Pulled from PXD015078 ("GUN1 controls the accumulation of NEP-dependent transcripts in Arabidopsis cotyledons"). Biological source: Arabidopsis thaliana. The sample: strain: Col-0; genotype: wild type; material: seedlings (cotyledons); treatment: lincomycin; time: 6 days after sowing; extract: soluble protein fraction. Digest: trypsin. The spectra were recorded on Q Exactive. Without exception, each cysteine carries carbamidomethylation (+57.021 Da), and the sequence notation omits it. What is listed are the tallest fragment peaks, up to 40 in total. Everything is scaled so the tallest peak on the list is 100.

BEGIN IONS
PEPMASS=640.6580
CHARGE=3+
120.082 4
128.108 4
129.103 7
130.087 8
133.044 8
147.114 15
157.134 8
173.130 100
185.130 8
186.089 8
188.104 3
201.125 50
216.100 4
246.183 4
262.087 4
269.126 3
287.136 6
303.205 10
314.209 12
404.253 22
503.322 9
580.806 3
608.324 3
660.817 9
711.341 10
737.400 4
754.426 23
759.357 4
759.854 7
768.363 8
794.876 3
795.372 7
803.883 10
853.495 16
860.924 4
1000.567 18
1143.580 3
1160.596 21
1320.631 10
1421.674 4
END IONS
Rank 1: SLIANTCCFVNHVTGVK
Certainty: 99%
Alternative assignments: none
Modified residues: only the fixed ones
Monoisotopic mass: 1918.9393 Da
Bond coverage: 14 of 16
Measured neutral mass: 1918.952 Da
Marked peaks:
147.114	y1
246.183	y2
303.205	y3
404.253	y4
503.322	y5
754.426	y7
853.495	y8
1000.567	y9
1160.596	y10
580.806	y10 2+
1320.631	y11
660.817	y11 2+
1421.674	y12
711.341	y12 2+
768.363	y13 2+
803.883	y14 2+
201.125	b2
314.209	b3
129.103	y1-H2O
130.087	y1-NH3
737.400	y7-NH3
1143.580	y10-NH3
759.357	y13-H2O 2+
759.854	y13-NH3 2+
794.876	y14-H2O 2+
795.372	y14-NH3 2+
173.130	a2
157.134	int IA-CO
185.130	int IA
186.089	int AN
188.104	int NT-CO
216.100	int NT
262.087	int TC
269.126	int ANT-H2O
287.136	int ANT
120.082	F immonium
133.044	C(cam) immonium